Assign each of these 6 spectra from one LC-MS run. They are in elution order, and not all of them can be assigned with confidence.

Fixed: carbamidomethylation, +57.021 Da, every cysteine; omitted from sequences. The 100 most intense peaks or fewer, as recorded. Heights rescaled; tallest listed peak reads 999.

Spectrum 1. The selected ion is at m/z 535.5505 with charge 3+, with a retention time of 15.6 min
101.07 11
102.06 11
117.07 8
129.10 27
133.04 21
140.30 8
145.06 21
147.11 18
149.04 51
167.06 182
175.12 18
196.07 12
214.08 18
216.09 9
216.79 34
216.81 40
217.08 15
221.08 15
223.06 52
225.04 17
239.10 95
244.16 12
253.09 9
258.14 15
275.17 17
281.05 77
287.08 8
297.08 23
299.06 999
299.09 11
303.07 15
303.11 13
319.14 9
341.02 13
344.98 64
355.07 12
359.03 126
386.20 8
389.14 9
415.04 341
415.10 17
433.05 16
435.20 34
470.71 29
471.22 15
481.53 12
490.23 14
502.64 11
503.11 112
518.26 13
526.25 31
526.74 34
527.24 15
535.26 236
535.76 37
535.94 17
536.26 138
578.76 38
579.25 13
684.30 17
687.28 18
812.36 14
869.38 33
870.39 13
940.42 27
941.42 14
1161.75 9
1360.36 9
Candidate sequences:
  GSSGCSEAGGAGHEEGR - 90%
Chemical formula: C59H93N23O28S | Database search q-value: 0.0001 | Precursor neutral mass: 1603.630 Da
Peak labels:
- 102.06: immonium E
- 117.07: a2
- 133.04: immonium C(cam)
- 145.06: b2
- 175.12: y1
- 214.08: b3-18
- 435.20: y9(2+)
- 470.71: y10(2+)
- 471.22: y10(2+) iso1
- 490.23: y4
- 578.76: y12(2+)
- 684.30: y6
- 687.28: y14(2+)
- 812.36: y8
- 869.38: y9
- 870.39: y9 iso1
- 940.42: y10
- 941.42: y10 iso1

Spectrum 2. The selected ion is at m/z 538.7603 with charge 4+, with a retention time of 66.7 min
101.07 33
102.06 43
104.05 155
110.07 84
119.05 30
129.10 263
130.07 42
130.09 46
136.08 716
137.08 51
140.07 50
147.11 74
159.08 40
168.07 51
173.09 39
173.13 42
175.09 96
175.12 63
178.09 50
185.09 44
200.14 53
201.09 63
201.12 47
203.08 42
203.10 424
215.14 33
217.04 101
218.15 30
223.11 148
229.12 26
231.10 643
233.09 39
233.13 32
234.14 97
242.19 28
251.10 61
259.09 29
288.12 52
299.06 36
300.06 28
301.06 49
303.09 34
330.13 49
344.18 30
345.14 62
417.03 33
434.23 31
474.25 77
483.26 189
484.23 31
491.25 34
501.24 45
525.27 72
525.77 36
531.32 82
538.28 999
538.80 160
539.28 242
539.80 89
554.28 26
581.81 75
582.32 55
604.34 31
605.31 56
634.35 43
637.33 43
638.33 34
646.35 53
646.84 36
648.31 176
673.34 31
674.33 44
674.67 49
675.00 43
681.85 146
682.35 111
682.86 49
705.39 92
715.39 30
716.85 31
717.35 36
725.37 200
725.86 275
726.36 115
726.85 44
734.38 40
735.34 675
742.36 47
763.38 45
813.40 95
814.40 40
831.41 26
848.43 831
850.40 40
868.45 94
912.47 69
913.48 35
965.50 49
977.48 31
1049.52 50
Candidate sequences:
  MAEELKPMDTDKESIAESK - 90%
Chemical formula: C89H150N22O35S2 | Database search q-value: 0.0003 | Precursor neutral mass: 2151.012 Da
Peak labels:
- 102.06: immonium E
- 104.05: immonium M
- 129.10: y1-18
- 130.09: y1-17
- 147.11: y1
- 173.09: y3-18(2+)
- 175.09: a2
- 203.08: b2
- 234.14: y2
- 434.23: y4
- 484.23: y13(3+)
- 554.28: y10(2+)
- 634.35: y6
- 674.33: y18(3+)
- 674.67: y18(3+) iso1
- 675.00: y18(3+) iso2
- 763.38: y7
Another precursor seems to contribute: YSAELHVAHWNSAK, 3+, precursor 538.27. Ions: y2 218.15, b2 251.10, y5 605.31, y6 742.36, y7 813.40, y8 912.47, y9 1049.52

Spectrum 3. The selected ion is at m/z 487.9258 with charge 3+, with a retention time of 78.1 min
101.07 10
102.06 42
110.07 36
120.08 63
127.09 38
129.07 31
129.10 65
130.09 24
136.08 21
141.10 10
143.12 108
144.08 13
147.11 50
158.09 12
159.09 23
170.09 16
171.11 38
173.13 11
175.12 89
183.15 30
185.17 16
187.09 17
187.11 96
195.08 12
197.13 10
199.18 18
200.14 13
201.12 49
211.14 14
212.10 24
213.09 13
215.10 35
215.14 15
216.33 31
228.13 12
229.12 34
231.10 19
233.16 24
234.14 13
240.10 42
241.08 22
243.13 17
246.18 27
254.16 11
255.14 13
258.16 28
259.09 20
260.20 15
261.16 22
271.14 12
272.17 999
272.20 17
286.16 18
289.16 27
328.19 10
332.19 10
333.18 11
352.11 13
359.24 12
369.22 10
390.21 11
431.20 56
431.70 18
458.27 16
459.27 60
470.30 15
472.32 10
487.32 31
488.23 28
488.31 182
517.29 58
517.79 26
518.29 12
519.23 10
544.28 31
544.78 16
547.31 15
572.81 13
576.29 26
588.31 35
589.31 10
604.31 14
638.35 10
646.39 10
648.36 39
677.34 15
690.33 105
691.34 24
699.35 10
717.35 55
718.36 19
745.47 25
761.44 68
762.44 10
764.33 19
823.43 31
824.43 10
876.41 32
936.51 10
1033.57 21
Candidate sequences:
  AVEEPLNAFKESK - 90%
Chemical formula: C65H104N16O22 | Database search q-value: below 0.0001 | Precursor neutral mass: 1460.756 Da
Peak labels:
- 102.06: immonium E
- 120.08: immonium F
- 129.10: y1-18
- 130.09: y1-17
- 143.12: a2
- 147.11: y1
- 171.11: b2
- 234.14: y2
- 517.29: y9(2+)
- 517.79: y9(2+) iso1
- 518.29: y9(2+) iso2
- 572.81: y10-18(2+)
- 638.35: y5
- 823.43: y7
- 824.43: y7 iso1
- 936.51: y8
- 1033.57: y9

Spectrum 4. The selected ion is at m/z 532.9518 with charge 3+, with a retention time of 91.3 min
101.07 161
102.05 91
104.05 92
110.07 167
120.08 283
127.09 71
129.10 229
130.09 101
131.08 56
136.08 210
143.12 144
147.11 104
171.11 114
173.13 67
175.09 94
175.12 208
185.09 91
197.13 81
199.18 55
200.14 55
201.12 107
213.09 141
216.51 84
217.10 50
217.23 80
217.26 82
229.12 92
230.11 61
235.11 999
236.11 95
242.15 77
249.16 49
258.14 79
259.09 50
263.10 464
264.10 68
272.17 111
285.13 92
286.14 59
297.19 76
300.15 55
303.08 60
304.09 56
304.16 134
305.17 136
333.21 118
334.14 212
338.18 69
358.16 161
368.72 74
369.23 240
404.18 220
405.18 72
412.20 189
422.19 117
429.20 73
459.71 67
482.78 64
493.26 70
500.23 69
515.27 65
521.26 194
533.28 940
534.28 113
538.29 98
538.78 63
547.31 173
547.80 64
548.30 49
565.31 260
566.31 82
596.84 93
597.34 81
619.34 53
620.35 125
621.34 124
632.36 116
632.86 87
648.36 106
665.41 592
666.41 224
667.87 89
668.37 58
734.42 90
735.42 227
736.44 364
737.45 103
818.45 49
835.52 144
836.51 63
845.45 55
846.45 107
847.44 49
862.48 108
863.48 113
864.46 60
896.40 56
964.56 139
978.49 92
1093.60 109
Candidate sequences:
  DFAAVEEVAPAKPPR - 99%
Chemical formula: C72H113N19O22 | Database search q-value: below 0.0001 | Precursor neutral mass: 1595.834 Da
Peak labels:
- 102.05: immonium E
- 120.08: immonium F
- 143.12: internal AV-28
- 171.11: internal AV
- 175.12: y1
- 200.14: internal AK
- 201.12: internal VE-28
- 229.12: internal VE
- 235.11: a2
- 236.11: a2 iso1
- 242.15: internal AAV
- 259.09: internal EE
- 263.10: b2
- 264.10: b2 iso1
- 272.17: y2
- 333.21: y6(2+)
- 334.14: b3
- 358.16: internal VEE
- 368.72: y7(2+)
- 369.23: y3
- 405.18: b4
- 429.20: internal AVEE
- 482.78: y9(2+)
- 538.29: y10-18(2+)
- 538.78: y10-17(2+)
- 547.31: y10(2+)
- 547.80: y10(2+) iso1
- 596.84: y11(2+)
- 597.34: y11(2+) iso1
- 632.36: y12(2+)
- 632.86: y12(2+) iso1
- 665.41: y6
- 666.41: y6 iso1
- 667.87: y13(2+)
- 668.37: y13(2+) iso1
- 736.44: y7
- 737.45: y7 iso1
- 835.52: y8
- 964.56: y9
- 1093.60: y10

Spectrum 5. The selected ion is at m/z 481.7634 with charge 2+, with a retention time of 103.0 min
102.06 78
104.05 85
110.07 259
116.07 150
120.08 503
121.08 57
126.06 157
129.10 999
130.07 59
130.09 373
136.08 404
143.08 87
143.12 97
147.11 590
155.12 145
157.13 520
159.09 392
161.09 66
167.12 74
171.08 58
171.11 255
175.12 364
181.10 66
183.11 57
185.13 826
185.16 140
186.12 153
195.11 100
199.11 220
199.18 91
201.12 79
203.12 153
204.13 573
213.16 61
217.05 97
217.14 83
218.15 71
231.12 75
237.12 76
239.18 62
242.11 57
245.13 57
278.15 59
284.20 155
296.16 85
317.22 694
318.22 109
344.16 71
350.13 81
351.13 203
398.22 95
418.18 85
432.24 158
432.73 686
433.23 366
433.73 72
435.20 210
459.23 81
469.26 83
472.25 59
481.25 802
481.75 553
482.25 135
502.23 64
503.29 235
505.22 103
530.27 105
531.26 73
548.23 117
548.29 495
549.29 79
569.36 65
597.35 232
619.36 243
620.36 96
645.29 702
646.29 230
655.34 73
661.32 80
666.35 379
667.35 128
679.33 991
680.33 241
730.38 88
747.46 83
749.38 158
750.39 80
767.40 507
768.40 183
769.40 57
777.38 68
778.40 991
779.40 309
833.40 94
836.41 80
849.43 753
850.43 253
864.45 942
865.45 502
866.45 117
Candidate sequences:
  IAVMLMER - 99%
Chemical formula: C41H75N11O11S2 | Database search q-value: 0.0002 | Precursor neutral mass: 961.512 Da
Peak labels:
- 102.06: immonium E
- 104.05: immonium M
- 157.13: a2
- 167.12: b2-18
- 175.12: y1
- 185.13: b2
- 284.20: b3
- 418.18: y3-17
- 435.20: y3
- 530.27: y4-18
- 531.26: y4-17
- 548.29: y4
- 661.32: y5-18
- 679.33: y5
- 680.33: y5 iso1
- 778.40: y6
- 779.40: y6 iso1
- 849.43: y7
- 850.43: y7 iso1

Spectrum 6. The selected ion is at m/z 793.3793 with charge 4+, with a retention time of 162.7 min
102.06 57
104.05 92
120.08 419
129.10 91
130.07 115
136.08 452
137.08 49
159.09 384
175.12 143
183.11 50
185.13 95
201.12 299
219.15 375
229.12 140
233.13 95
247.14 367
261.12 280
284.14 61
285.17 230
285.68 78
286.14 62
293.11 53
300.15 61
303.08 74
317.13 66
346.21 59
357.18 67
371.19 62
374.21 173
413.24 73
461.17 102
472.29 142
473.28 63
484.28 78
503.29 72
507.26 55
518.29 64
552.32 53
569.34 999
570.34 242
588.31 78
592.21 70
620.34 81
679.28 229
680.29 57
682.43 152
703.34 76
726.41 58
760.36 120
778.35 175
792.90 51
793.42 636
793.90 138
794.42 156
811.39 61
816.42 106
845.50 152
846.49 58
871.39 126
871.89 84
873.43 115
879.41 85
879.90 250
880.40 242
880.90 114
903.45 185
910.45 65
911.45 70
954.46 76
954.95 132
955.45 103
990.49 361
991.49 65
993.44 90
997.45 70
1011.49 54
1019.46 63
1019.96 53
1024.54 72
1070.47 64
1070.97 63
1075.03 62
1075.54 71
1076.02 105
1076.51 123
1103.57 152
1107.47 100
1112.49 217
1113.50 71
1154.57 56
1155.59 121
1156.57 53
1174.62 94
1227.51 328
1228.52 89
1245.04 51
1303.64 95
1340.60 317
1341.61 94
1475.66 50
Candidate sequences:
  EGYEMVFDGKPQHTNVCFWYIPPSLR - 60%
Precursor neutral mass: 3169.488 Da
Peak labels:
- 102.06: a1
- 104.05: immonium M
- 120.08: immonium F
- 136.08: immonium Y
- 137.08: immonium Y iso1
- 159.09: immonium W
- 175.12: y1
- 285.17: y5(2+)
- 285.68: y5(2+) iso1
- 374.21: internal YIP
- 461.17: b4-18
- 472.29: y4
- 552.32: y5-17
- 569.34: y5
- 570.34: y5 iso1
- 592.21: b5-18
- 682.43: y6
- 845.50: y7
- 1070.47: b18(2+)
- 1070.97: b18(2+) iso1
- 1245.04: b20(2+)
Another precursor seems to contribute: LAVEALSSLDGDLAGR, 2+, precursor 793.92. Ions: b2 185.13, b4 413.24, b5 484.28, y6 588.31, y7 703.34, y8 816.42, y9 903.45, y10 990.49, y11 1103.57

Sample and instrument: Species: Homo sapiens. Sample conditions: material: brain tissue; clinical group: idiopathic Parkinson's disease. The proteins were cleaved with trypsin. The instrument in this experiment was Q Exactive HF; ions were fragmented by HCD.